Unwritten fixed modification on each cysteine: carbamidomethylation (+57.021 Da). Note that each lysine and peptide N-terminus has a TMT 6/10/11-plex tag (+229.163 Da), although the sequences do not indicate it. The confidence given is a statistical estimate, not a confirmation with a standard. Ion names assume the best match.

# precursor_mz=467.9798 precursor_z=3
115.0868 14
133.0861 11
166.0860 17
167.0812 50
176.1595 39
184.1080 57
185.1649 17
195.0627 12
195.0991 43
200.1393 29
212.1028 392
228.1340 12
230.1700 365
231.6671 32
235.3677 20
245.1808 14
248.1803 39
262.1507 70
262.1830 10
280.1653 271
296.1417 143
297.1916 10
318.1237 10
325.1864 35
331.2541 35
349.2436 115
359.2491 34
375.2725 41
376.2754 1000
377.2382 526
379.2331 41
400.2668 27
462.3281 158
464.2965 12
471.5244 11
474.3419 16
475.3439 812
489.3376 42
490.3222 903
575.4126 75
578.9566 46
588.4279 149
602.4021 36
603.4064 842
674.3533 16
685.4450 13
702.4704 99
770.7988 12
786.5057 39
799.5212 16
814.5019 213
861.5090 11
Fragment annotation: 184.1080 [int. PN-CO] | 200.1393 [int. NI-CO] | 212.1028 [int. PN] | 228.1340 [int. NI] | 230.1700 [intact tag] | 325.1864 [int. IPN] | 349.2436 [a1] | 359.2491 [y1-NH3] | 376.2754 [y1] | 377.2382 [b1] | 400.2668 [y5^2+] | 462.3281 [a2] | 475.3439 [y2] | 490.3222 [b2] | 575.4126 [a3] | 588.4279 [y3] | 603.4064 [b3] | 685.4450 [y4-NH3] | 702.4704 [y4] | 786.5057 [a5] | 799.5212 [y5] | 814.5019 [b5]
Rank 1: FIIPNIVK - 99%
Mods: only the fixed ones
Molecular formula: C63[13C]8H118N12[15N]2O14
Theoretical neutral mass: 1400.9161 Da
Error: +1.0 ppm
Bond coverage: 7 of 7
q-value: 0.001
Species: Mus musculus
Neutral mass: 1400.918 Da
Residues the ladder does not order: none

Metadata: Sample: Mus musculus. The peptides come from proteins digested with trypsin. The peptide ions were fragmented by HCD; the mass spectrometer was Q Exactive Plus.